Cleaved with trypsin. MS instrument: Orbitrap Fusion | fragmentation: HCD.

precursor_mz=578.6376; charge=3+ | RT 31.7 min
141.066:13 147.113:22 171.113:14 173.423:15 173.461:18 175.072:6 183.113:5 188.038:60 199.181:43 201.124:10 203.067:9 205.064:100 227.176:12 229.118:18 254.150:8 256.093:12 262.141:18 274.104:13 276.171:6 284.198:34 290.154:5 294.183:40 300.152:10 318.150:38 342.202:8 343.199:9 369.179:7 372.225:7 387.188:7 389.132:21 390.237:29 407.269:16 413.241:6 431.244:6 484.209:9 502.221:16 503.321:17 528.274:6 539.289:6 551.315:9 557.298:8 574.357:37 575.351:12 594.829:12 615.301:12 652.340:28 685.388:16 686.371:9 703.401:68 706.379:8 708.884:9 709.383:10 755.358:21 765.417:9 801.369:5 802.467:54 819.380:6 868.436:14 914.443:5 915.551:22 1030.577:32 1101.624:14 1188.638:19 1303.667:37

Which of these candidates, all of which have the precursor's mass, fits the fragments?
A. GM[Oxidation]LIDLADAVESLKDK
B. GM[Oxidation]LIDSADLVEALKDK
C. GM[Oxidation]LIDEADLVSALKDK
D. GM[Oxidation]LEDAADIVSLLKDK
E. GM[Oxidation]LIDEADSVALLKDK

B

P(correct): 99%
Peak identities:
141.066,b2-CH4SO
147.113,y1
175.072,internal DS-CO
199.181,internal LI-CO
201.124,internal ID-CO
203.067,internal DS
205.064,b2
227.176,internal LI
229.118,internal ID
254.150,b3-CH4SO
256.093,internal DSA-H2O
262.141,y2
274.104,internal DSA
290.154,a3
318.150,b3
342.202,internal LID
343.199,y6-H2O^2+
372.225,y3-H2O
387.188,internal IDSA
389.132,internal DSAD
390.237,y3
413.241,internal LVEA
503.321,y4
551.315,y10^2+
574.357,y5
594.829,y11^2+
652.340,y12^2+
685.388,y6-H2O
686.371,y6-NH3
703.401,y6
708.884,y13^2+
709.383,y13^2+ iso1
755.358,b8-CH4SO
765.417,y14^2+
802.467,y7
914.443,b9-H2O
915.551,y8
1030.577,y9
1101.624,y10
1188.638,y11
1303.667,y12